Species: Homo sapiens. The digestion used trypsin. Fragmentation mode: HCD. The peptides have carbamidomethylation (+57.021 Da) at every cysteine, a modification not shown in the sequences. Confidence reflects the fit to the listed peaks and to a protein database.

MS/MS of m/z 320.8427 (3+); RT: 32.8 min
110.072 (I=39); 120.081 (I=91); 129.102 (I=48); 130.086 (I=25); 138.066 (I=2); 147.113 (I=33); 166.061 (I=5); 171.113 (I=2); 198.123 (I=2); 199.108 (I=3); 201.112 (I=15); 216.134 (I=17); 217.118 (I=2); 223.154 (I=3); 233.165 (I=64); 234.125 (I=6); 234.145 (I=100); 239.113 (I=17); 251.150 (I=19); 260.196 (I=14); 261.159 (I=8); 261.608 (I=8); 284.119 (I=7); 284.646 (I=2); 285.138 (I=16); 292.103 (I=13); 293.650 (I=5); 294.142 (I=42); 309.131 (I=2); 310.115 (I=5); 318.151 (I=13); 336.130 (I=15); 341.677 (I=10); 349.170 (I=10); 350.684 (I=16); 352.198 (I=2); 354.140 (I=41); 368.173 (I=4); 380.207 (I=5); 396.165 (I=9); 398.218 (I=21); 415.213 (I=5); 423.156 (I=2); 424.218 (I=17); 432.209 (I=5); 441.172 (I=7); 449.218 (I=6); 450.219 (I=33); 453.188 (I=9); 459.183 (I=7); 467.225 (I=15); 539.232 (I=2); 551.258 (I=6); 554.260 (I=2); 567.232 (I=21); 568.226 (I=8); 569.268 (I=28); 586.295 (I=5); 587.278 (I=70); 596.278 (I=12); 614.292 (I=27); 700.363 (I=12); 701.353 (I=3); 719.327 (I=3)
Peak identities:
147.113 y1
234.145 y2
349.170 y3
450.219 y4
587.278 y5
294.142 y5++
700.363 y6
350.684 y6++
234.125 y6+++
424.218 y7++
261.159 b2
129.102 y1-H2O
130.086 y1-NH3
216.134 y2-H2O
217.118 y2-NH3
432.209 y4-H2O
569.268 y5-H2O
285.138 y5-H2O++
341.677 y6-H2O++
415.213 y7-H2O++
233.165 a2
223.154 LH-CO internal
239.113 HT internal
251.150 LH internal
336.130 HTN[Deamidated]-H2O internal
352.198 LHT internal
354.140 HTN[Deamidated] internal
398.218 FLH internal
441.172 HTN[Deamidated]S internal
467.225 LHTN[Deamidated] internal
110.072 imm. H
120.081 imm. F
Interpretation: IFLHTN[Deamidated]SK
How sure: near certain, 99%
Calculated mass: 959.5076 Da; Intensity explained: 79%; Organism: Homo sapiens; Measured neutral mass: 959.506 Da; Residues the ladder does not order: none